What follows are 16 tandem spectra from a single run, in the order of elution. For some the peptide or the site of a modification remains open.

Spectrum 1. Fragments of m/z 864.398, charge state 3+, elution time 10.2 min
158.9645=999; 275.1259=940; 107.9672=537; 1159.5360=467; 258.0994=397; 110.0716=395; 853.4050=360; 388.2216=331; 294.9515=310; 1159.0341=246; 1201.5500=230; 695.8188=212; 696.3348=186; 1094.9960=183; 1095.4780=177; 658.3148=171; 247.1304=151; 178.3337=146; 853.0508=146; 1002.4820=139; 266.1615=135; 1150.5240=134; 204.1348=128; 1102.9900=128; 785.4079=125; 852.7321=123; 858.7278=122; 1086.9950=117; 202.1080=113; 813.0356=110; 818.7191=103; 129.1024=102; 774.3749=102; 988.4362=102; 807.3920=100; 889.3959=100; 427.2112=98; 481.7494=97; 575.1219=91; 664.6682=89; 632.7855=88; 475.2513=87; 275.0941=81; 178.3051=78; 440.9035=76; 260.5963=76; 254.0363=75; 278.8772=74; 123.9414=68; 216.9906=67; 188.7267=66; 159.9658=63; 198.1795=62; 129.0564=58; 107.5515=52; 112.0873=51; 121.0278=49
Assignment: HHKGGQAHHGTQNPSQDQGNSPSGK (0.90)
Annotation:
  275.1259 b2
  1159.5360 y23^2 isotope
  110.0716 H immonium
  853.4050 b8
  388.2216 y4
  1159.0341 y23^2
  1201.5500 y12
  695.8188 b13^2
  1094.9960 y22^2
  247.1304 a2
  1150.5240 y23-NH3^2
  204.1348 y2
  858.7278 p-NH3^3
  818.7191 y24^3
  129.1024 y1-H2O
  774.3749 y8
  889.3959 y9
  427.2112 b8^2
  475.2513 y5

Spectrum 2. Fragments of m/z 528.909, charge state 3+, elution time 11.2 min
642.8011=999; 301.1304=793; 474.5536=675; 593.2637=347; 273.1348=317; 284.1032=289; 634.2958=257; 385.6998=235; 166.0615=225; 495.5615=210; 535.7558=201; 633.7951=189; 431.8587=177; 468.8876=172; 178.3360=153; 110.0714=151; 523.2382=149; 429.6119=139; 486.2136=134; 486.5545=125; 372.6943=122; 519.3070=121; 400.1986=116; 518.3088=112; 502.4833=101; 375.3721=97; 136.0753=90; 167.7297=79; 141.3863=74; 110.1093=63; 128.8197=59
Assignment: YHVDANDHDQSRK (0.90)
Annotation:
  642.8011 y11^2
  301.1304 b2
  474.5536 y12^3
  593.2637 y10^2
  273.1348 a2
  634.2958 y11-H2O^2 isotope
  385.6998 y6^2
  535.7558 y9^2
  633.7951 y11-H2O^2
  110.0714 H immonium
  523.2382 p-NH3^3
  400.1986 b3
  518.3088 y4
  136.0753 Y immonium

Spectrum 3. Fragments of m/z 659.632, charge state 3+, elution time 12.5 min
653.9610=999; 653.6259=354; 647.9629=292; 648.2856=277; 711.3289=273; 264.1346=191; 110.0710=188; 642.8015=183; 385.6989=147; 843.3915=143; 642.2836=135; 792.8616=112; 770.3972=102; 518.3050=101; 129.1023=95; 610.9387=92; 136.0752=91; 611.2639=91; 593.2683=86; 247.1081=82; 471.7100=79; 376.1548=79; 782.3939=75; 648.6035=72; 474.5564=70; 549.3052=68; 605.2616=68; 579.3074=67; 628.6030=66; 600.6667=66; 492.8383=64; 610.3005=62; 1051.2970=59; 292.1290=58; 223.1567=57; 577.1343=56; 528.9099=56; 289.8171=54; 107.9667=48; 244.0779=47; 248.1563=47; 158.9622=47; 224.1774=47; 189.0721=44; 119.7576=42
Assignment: QYTYHVDANDHDQSRK (0.90)
Annotation:
  653.9610 p-NH3^3
  653.6259 p-H2O^3
  711.3289 y12^2
  264.1346 a2
  110.0710 H immonium
  642.8015 y11^2
  385.6989 y6^2
  843.3915 y14^2
  792.8616 y13^2
  770.3972 y6
  518.3050 y4
  129.1023 y1-H2O
  136.0752 Y immonium
  593.2683 y10^2
  376.1548 b3-NH3
  292.1290 b2
  528.9099 y13^3

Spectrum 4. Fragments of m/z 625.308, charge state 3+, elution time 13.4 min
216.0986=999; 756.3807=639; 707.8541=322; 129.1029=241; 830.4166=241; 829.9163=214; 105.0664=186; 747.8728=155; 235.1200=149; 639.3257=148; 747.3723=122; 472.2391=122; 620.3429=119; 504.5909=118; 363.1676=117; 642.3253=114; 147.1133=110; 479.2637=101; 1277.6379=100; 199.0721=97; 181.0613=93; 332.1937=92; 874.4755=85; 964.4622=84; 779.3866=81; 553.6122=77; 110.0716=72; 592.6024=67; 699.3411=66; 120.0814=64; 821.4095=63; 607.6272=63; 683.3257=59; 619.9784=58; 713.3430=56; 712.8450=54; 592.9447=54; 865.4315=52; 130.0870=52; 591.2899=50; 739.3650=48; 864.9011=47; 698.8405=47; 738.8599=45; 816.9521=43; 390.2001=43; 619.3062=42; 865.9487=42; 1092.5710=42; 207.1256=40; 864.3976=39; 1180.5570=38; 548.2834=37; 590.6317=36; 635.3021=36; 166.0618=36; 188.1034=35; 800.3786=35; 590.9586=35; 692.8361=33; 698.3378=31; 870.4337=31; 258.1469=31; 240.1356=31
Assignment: SQFPHGQKGQHYFGQK (0.99)
Annotation:
  216.0986 b2
  756.3807 y13^2
  707.8541 y12^2
  129.1029 y1-H2O
  830.4166 y14^2 isotope
  829.9163 y14^2
  747.8728 y13-NH3^2
  235.1200 int(PH)
  639.3257 y11^2
  504.5909 y13^3
  363.1676 b3
  642.3253 y5
  147.1133 y1
  479.2637 y4
  1277.6379 y11
  199.0721 b2-NH3
  332.1937 y3
  964.4622 y8
  779.3866 y6
  553.6122 y14^3
  110.0716 H immonium
  699.3411 y12-NH3^2
  120.0814 F immonium
  821.4095 y14-NH3^2
  130.0870 y1-NH3
  698.8405 b12^2 isotope
  390.2001 y6^2
  619.3062 p-H2O^3
  1092.5710 y9
  207.1256 int(PH-CO)
  188.1034 a2
  800.3786 b14^2
  698.3378 b12^2
  258.1469 y2-NH3
  240.1356 y4^2

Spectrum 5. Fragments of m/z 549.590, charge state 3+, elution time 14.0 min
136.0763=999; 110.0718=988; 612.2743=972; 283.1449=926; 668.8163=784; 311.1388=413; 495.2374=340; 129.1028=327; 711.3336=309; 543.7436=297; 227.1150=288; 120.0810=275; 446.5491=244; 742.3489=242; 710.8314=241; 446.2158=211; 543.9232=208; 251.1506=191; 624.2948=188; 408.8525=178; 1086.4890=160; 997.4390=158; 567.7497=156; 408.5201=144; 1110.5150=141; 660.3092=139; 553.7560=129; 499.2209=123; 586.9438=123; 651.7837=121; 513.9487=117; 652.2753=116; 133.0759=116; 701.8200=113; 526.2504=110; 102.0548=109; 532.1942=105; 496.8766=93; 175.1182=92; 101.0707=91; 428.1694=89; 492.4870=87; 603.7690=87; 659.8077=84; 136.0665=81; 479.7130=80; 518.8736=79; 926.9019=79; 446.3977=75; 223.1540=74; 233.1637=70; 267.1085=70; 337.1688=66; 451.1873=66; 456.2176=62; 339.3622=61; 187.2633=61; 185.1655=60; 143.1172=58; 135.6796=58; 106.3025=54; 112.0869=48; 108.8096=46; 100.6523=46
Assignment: YFLHQSREETEHA (0.99)
Annotation:
  136.0763 Y immonium
  110.0718 H immonium
  612.2743 y10^2
  283.1449 a2
  668.8163 y11^2
  311.1388 b2
  495.2374 y12^3
  711.3336 b11^2 isotope
  543.7436 y9^2
  227.1150 y2
  120.0810 F immonium
  446.5491 y11^3 isotope
  742.3489 y12^2
  710.8314 b11^2
  446.2158 y11^3
  543.9232 p-NH3^3
  251.1506 int(LH)
  408.8525 y10^3 isotope
  1086.4890 y9
  408.5201 y10^3
  660.3092 y11-NH3^2
  701.8200 b11-H2O^2
  102.0548 E immonium
  101.0707 Q immonium
  603.7690 y10-NH3^2
  659.8077 y11-H2O^2
  479.7130 y8^2
  223.1540 int(LH-CO)
  267.1085 int(EH)
  112.0869 R-NH3 immonium

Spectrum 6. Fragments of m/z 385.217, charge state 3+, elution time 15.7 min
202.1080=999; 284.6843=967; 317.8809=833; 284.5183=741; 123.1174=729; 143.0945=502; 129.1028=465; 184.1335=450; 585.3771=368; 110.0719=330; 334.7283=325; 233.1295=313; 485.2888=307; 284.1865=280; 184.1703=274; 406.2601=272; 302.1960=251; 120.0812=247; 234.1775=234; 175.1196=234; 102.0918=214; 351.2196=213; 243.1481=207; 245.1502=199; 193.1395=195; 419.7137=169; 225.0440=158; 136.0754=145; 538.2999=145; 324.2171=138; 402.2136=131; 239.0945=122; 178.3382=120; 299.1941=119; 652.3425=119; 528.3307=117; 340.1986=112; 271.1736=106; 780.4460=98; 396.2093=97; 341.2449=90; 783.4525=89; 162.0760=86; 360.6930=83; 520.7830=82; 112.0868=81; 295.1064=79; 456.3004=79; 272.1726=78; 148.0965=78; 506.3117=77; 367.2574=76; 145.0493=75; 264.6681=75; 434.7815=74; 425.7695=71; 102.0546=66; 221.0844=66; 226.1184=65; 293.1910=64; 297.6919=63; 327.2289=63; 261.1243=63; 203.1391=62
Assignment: LPYKNPTHLA (0.90)
Annotation:
  110.0719 H immonium
  136.0754 Y immonium
  538.2999 y5
  652.3425 y6
  340.1986 y3
  520.7830 y9^2
  203.1391 y2

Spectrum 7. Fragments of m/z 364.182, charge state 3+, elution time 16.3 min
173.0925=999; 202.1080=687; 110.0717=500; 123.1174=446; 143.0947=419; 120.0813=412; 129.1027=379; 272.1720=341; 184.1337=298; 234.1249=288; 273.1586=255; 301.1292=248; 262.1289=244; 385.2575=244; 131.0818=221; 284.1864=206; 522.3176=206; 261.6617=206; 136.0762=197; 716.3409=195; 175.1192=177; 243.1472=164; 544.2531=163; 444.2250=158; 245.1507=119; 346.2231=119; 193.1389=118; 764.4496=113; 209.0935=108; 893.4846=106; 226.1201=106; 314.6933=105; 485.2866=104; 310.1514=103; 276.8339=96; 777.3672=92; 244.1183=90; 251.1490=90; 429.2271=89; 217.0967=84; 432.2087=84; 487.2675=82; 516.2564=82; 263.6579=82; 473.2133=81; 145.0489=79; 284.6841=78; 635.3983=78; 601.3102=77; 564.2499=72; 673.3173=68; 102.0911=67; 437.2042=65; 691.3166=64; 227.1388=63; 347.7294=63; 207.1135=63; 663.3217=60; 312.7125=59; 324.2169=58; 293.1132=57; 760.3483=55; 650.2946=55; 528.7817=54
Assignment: INFDKYHPG (0.99)
Annotation:
  173.0925 y2
  110.0717 H immonium
  120.0813 F immonium
  136.0762 Y immonium
  716.3409 y6
  544.2531 int(DKYH)
  310.1514 y3
  429.2271 int(KYH)
  432.2087 y7^2
  473.2133 y4
  601.3102 y5

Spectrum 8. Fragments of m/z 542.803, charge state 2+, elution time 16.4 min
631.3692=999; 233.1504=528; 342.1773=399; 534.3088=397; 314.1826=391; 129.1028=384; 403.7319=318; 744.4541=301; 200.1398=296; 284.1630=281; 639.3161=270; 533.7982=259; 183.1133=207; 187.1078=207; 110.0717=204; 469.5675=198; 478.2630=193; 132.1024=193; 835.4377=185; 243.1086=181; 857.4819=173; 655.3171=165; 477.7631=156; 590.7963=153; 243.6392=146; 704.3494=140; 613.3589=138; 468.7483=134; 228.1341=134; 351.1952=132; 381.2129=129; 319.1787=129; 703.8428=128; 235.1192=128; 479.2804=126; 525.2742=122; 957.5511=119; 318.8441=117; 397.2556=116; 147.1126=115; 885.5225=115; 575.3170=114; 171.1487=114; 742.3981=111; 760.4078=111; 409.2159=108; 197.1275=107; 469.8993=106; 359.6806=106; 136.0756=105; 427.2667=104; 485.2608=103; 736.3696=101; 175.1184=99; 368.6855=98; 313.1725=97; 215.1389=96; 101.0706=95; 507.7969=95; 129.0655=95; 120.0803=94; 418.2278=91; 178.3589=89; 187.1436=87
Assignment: QVEGKNPVTI (0.35); alternatively another sequence or form (0.65)
Annotation:
  233.1504 y2
  200.1398 a2
  639.3161 b6-NH3
  533.7982 p-H2O^2
  132.1024 y1
  835.4377 b8-NH3
  857.4819 y8
  468.7483 b9-NH3^2
  228.1341 b2
  525.2742 b5-NH3
  736.3696 b7-NH3
  368.6855 b7-NH3^2
  215.1389 y2-H2O
  101.0706 a1

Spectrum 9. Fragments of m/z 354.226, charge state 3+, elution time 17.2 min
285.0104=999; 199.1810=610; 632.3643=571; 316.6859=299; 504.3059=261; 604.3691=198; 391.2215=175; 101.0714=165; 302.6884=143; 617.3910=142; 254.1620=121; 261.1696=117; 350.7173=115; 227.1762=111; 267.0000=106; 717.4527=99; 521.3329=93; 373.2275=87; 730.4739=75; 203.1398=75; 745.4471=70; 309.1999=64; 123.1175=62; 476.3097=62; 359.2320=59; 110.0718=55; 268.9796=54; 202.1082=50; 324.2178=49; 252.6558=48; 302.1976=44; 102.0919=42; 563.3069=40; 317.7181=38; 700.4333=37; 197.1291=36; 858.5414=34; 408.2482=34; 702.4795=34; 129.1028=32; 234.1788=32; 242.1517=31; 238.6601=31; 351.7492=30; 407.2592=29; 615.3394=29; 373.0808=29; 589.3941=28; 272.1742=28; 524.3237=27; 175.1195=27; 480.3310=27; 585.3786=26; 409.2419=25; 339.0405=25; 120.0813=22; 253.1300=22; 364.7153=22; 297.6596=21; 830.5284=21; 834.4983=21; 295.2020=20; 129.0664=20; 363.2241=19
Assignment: IIPRHLQLA (0.45); alternatively another sequence or form (0.55)
Annotation:
  199.1810 a2
  632.3643 int(PRHLQ)
  504.3059 int(IPRH)
  391.2215 int(PRH)
  101.0714 Q immonium
  617.3910 b5
  227.1762 b2
  730.4739 b6
  203.1398 y2
  745.4471 int(PRHLQL)
  309.1999 b5^2
  110.0718 H immonium
  858.5414 b7
  702.4795 a6
  589.3941 a5
  480.3310 b4
  409.2419 y7-NH3^2
  834.4983 y7

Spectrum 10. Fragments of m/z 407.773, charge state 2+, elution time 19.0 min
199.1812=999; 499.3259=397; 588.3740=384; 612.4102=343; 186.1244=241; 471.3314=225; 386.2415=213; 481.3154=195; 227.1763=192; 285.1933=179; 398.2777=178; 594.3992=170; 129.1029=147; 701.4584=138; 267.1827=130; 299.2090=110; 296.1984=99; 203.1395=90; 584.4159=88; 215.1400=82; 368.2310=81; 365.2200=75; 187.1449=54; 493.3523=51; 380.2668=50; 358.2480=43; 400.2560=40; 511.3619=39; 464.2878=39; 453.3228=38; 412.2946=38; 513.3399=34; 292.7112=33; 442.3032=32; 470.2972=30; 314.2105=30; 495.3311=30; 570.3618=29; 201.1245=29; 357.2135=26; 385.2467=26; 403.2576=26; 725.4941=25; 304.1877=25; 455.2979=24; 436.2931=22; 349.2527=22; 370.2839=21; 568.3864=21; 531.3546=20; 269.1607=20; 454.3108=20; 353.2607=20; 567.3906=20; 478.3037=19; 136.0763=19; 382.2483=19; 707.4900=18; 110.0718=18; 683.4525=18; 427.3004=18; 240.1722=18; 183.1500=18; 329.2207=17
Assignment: LLGKVTIA (0.99)
Annotation:
  199.1812 a2
  588.3740 y6
  612.4102 b6
  186.1244 int(GK)
  386.2415 int(GKVT)
  227.1763 b2
  285.1933 int(GKV)
  398.2777 int(LGKV)
  594.3992 b6-H2O
  701.4584 y7
  299.2090 int(LGK)
  296.1984 int(VTI-H2O)
  203.1395 y2
  584.4159 a6
  215.1400 int(TI)
  187.1449 int(TI-CO)
  493.3523 b5-H2O
  511.3619 b5
  412.2946 b4
  513.3399 y5-H2O
  442.3032 int(KVTI)
  314.2105 int(VTI)
  570.3618 y6-H2O
  201.1245 int(VT)
  385.2467 y4-H2O
  403.2576 y4
  725.4941 b7
  304.1877 y3
  531.3546 y5
  707.4900 b7-H2O
  683.4525 y7-H2O
  329.2207 int(KVT)

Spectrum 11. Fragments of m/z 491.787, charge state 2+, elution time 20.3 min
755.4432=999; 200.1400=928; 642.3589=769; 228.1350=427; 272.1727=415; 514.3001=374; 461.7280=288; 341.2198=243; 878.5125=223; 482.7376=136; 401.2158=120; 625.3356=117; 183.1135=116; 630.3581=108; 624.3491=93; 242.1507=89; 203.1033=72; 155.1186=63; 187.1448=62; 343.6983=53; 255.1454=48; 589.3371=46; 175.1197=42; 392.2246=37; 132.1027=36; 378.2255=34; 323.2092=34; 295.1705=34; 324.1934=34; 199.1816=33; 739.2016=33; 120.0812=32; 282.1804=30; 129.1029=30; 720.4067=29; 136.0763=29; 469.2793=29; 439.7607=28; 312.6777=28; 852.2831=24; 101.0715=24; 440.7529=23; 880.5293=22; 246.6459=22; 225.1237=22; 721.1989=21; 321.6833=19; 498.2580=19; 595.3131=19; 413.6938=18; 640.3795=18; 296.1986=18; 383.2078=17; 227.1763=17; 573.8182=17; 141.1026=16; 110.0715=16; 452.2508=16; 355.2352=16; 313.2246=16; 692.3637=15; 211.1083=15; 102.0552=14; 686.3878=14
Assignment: NLLQIEPR (0.99)
Annotation:
  755.4432 y6
  200.1400 a2
  642.3589 y5
  228.1350 b2
  272.1727 y2
  514.3001 y4
  341.2198 b3
  401.2158 y3
  625.3356 y5-NH3
  624.3491 y5-H2O
  242.1507 int(LQ)
  255.1454 y2-NH3
  175.1197 y1
  378.2255 y6^2
  323.2092 b3-H2O
  324.1934 b3-NH3
  199.1816 int(LL-CO)
  469.2793 b4
  312.6777 y5-H2O^2
  101.0715 Q immonium
  321.6833 y5^2
  383.2078 y3-H2O
  227.1763 int(LL)
  452.2508 b4-NH3
  355.2352 int(LLQ)
  313.2246 a3
  211.1083 b2-NH3
  102.0552 E immonium

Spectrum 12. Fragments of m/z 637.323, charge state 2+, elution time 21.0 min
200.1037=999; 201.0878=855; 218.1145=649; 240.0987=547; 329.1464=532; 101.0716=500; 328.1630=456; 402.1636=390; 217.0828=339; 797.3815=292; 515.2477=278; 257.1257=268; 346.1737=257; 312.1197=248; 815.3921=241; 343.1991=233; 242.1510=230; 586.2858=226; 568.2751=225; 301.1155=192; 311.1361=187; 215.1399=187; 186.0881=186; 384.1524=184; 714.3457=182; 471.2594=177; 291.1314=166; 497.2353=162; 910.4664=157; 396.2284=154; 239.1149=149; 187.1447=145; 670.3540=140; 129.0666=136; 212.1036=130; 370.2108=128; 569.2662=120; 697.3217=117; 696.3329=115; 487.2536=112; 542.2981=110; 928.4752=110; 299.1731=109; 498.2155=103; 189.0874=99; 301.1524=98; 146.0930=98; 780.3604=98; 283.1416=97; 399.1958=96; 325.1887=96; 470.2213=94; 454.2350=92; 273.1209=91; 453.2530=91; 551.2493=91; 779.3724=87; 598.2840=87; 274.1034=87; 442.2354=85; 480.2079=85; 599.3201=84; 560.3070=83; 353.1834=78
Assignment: EQQLQSTLQQA (0.65); alternatively EQQLSQTLQQA (0.20); alternatively another sequence or form (0.15)
Annotation under the best match:
  200.1037 y2-H2O
  201.0878 y2-NH3
  218.1145 y2
  240.0987 b2-H2O
  329.1464 y3-NH3
  101.0716 Q immonium
  328.1630 y3-H2O
  797.3815 b7-H2O
  346.1737 y3
  815.3921 b7
  343.1991 int(TLQ)
  714.3457 b6
  471.2594 int(TLQQ)
  910.4664 b8-H2O
  370.2108 int(QQL)
  697.3217 b6-NH3
  696.3329 b6-H2O
  542.2981 y5-H2O
  928.4752 b8
  325.1887 int(TLQ-H2O)
  442.2354 y4-NH3
  560.3070 y5

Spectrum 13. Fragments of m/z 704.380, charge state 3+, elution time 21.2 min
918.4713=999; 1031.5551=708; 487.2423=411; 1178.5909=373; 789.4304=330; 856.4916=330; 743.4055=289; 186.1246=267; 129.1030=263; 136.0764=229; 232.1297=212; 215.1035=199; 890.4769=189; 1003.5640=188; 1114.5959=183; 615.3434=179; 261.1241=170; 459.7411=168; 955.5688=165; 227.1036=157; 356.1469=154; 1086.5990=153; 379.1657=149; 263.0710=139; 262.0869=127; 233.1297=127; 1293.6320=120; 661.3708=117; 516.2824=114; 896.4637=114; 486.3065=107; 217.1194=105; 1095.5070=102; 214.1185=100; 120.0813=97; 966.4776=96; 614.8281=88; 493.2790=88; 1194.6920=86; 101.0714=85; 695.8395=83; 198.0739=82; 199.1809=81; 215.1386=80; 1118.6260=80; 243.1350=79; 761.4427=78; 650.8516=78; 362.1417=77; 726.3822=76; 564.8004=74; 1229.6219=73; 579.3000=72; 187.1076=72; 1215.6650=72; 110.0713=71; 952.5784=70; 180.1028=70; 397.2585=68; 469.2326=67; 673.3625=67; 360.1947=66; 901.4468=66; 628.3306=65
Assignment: AGPHKEIYPYVIQELRPT (0.90)
Annotation:
  856.4916 y7
  743.4055 y6
  136.0764 Y immonium
  615.3434 y5
  955.5688 y8
  896.4637 b8
  486.3065 y4
  217.1194 y2
  101.0714 a2
  1118.6260 y9
  726.3822 y6-NH3
  1215.6650 y10
  110.0713 H immonium
  628.3306 b11^2

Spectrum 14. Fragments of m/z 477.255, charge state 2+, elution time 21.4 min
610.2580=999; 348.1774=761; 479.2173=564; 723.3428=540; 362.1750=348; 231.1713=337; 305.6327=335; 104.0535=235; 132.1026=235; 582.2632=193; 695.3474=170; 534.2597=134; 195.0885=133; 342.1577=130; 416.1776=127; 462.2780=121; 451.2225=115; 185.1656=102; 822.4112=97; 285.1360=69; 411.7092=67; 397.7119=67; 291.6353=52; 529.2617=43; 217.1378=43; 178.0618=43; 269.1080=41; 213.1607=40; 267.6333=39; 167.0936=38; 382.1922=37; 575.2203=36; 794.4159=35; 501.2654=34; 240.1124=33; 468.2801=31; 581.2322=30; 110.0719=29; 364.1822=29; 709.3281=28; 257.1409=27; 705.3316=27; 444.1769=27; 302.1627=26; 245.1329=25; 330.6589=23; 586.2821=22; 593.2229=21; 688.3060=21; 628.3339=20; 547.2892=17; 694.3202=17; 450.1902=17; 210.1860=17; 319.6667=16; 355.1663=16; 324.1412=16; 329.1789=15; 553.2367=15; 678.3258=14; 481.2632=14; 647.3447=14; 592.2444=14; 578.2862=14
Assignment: GHFHMIVI (0.99)
Annotation:
  610.2580 b5
  479.2173 b4
  723.3428 b6
  362.1750 b6^2
  231.1713 y2
  305.6327 b5^2
  104.0535 M immonium
  132.1026 y1
  582.2632 a5
  695.3474 a6
  195.0885 b2
  342.1577 b3
  416.1776 int(FHM)
  451.2225 a4
  822.4112 b7
  285.1360 int(HF)
  411.7092 b7^2
  529.2617 int(FHMI)
  217.1378 int(MI-CO)
  269.1080 int(HM)
  213.1607 y2-H2O
  167.0936 a2
  382.1922 int(HMI)
  794.4159 a7
  240.1124 b4^2
  110.0719 H immonium
  257.1409 int(HF-CO)
  705.3316 b6-H2O
  245.1329 int(MI)
  553.2367 int(HFHM)
  481.2632 int(HMIV)
  592.2444 b5-H2O

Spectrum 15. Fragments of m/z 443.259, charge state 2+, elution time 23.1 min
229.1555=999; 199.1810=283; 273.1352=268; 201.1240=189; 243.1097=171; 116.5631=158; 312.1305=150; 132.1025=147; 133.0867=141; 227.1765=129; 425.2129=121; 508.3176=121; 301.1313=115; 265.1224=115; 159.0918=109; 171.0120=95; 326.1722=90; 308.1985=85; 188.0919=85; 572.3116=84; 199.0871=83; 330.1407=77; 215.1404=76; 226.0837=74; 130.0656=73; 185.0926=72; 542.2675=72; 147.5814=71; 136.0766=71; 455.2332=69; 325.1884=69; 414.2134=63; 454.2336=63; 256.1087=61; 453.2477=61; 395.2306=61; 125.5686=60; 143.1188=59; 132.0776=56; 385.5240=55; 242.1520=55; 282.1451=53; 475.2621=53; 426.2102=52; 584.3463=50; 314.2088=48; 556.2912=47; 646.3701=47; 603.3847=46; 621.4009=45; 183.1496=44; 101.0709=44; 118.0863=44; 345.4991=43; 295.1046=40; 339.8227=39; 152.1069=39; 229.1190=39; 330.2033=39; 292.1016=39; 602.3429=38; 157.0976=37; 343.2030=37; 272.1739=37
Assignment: LLSPPIM(ox)V (0.85); alternatively another sequence or form (0.15)
Annotation:
  199.1810 a2
  201.1240 y2-CH4SO
  227.1765 b2
  508.3176 b5
  265.1224 y2
  572.3116 y5
  475.2621 y4
  314.2088 b3
  603.3847 b6-H2O
  621.4009 b6
  118.0863 y1

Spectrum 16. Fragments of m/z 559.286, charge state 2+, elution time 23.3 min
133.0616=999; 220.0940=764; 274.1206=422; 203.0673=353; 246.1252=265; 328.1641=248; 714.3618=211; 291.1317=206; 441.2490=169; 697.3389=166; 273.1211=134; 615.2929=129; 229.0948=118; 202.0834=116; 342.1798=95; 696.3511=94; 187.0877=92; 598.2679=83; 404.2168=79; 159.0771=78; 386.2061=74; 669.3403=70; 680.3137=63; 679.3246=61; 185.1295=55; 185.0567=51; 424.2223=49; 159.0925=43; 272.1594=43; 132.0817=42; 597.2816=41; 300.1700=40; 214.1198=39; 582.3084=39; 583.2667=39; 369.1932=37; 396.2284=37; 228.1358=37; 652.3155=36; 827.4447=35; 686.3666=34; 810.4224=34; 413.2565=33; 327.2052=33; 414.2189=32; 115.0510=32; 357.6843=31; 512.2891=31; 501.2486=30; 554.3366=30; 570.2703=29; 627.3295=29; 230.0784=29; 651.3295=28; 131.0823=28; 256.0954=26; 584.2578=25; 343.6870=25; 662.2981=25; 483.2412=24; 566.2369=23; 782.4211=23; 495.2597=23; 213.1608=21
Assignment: SWINNVIASN (0.99)
Annotation:
  133.0616 y1
  220.0940 y2
  274.1206 b2
  203.0673 y2-NH3
  246.1252 a2
  328.1641 int(NNV)
  714.3618 b6
  291.1317 y3
  441.2490 int(INNV)
  697.3389 b6-NH3
  273.1211 y3-H2O
  615.2929 b5
  229.0948 int(NN)
  202.0834 y2-H2O
  342.1798 int(INN)
  696.3511 b6-H2O
  598.2679 b5-NH3
  404.2168 y4
  159.0771 int(AS)
  386.2061 y4-H2O
  185.1295 int(IA)
  159.0925 W immonium
  597.2816 b5-H2O
  300.1700 int(WI)
  214.1198 int(NV)
  369.1932 b3-H2O
  228.1358 int(IN)
  827.4447 b7
  686.3666 a6
  810.4224 b7-NH3
  327.2052 int(NVI)
  414.2189 int(WIN)
  115.0510 y1-H2O
  501.2486 b4
  131.0823 int(AS-CO)
  483.2412 b4-H2O
  213.1608 int(VI)

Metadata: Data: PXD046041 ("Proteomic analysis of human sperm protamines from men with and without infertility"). Source organism: Homo sapiens. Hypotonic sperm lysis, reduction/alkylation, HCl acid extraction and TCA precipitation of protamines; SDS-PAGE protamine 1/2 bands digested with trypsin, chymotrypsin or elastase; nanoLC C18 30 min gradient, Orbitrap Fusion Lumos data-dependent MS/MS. Sample details: material: sperm; extract: acid-extracted protamines, gel bands of protamine 1 and 2. The protease here was trypsin. Acquired on Orbitrap Fusion Lumos.